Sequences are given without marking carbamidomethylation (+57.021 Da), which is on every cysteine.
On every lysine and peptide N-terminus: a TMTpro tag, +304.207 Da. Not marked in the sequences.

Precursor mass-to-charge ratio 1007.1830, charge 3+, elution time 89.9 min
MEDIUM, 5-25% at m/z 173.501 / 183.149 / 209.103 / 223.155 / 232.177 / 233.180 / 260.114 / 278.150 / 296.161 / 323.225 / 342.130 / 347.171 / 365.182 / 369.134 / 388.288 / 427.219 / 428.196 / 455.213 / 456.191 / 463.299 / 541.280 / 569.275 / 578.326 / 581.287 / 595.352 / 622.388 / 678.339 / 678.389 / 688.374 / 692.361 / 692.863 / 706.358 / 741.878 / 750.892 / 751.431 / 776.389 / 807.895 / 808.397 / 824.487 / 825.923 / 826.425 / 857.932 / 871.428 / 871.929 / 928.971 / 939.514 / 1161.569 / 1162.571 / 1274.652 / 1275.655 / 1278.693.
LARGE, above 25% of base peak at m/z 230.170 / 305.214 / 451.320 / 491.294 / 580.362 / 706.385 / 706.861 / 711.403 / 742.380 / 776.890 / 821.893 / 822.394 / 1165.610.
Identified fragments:
y1	451.320
y2	580.362
y3	711.403
y4	824.487
y5	939.514
y7	1165.610
y8	1278.693
b1	491.294
b2	578.326
b3	706.385
b7	1161.569
b8	1274.652
b9++	706.358
b10++	741.878
b11++	821.893
b12++	871.428
b3-H2O	688.374
a1	463.299
a3	678.389
HA internal	209.103
PPT-H2O internal	278.150
PPT internal	296.161
PED internal	342.130
HAC internal	369.134
IPED internal	455.213
PPTC internal	456.191
PPTCL internal	569.275
cleaved tag	305.214
b10++ 13C	742.380
b11++ 13C	822.394
b12++ 13C	871.929
b7 13C	1162.571
b8 13C	1275.655
Best hit: WSQPPTCLHACVIPEDIMEK (confidence 99%)
Mods: only the fixed ones; Molecular formula: C121[13C]14H213N29[15N]4O38S3; Backbone bonds with an ion: 15 of 19; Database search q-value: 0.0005; Order not shown by the fragments: P4-C7, P14-E15

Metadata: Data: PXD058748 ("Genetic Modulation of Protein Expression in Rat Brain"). Sampled organism(s): Rattus norvegicus. Experimental condition: material: whole brain. Enzyme: trypsin. For these measurements the instrument was Orbitrap Fusion and fragmentation was done by HCD.